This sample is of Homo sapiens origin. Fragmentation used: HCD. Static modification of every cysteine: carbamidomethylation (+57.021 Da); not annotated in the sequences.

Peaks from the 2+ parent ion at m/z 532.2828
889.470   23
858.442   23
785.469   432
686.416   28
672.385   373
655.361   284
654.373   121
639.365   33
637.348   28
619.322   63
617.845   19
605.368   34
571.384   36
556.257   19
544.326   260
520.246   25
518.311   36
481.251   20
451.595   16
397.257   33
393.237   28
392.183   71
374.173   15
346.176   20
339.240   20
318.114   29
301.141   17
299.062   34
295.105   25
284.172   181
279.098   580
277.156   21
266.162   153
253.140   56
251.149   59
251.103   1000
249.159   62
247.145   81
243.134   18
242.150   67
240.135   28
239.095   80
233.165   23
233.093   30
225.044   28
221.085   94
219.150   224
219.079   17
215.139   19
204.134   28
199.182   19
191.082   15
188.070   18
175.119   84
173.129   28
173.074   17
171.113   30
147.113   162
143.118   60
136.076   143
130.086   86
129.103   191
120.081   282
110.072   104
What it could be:
#1 DYIQFLHK | firm, 99%
Modified residues: none; Chemical formula: C51H74N12O13; Mass error: +1.1 ppm; Intensity explained: 74%; Bond coverage: 6 of 7; Source protein: Max-like protein X (MLX, Q9UH92); Species: Homo sapiens; Neutral mass: 1062.551 Da
Annotation: imm. H (110.072) | imm. F (120.081) | y1-H2O (129.103) | y1-NH3 (130.086) | imm. Y (136.076) | y1 (147.113) | int(IQ) (242.150) | int(YI-CO) (249.159) | a2 (251.103) | int(LH) (251.149) | y2-H2O (266.162) | int(YI) (277.156) | b2 (279.098) | y2 (284.172) | b3-H2O (374.173) | b3 (392.183) | y6²⁺ (393.237) | y3 (397.257) | b4 (520.246) | y4 (544.326) | y5-NH3 (655.361) | y5 (672.385) | y6 (785.469)